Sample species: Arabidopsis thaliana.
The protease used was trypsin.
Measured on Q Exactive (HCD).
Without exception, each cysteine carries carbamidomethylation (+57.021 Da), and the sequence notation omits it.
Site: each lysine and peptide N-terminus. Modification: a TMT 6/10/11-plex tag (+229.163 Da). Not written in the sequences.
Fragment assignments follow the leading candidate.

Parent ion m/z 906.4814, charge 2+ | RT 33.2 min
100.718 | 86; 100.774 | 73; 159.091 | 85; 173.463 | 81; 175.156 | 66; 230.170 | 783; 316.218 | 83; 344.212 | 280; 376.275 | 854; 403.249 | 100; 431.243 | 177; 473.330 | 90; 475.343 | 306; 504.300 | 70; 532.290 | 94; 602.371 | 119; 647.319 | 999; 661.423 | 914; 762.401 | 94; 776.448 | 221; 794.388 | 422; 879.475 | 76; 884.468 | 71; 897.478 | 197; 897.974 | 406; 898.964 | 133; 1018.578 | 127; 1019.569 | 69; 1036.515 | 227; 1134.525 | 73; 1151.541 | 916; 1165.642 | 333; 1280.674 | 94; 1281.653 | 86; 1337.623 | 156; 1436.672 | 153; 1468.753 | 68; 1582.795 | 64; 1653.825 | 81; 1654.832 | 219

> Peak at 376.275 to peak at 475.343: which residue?
Delta = 99.068; match: valine (V) (residue mass 99.068).

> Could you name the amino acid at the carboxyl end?
Lysine, i.e. K.

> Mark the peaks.
y1	376.275
y2	475.343
y3	661.423
y4	776.448
y6	1018.578
y7	1165.642
y8	1280.674
y10	1468.753
b1	344.212
b2	431.243
b3	532.290
b4	647.319
b5	794.388
b7	1036.515
b8	1151.541
b9	1337.623
b10	1436.672
b8-17	1134.525
a1	316.218
a2	403.249
a3	504.300
parent-18^2	897.478
parent-17^2	897.974
immonium W	159.091
whole tag	230.170

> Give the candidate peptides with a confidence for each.
NSTDFIEDWVK 99%

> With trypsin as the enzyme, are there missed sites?
None.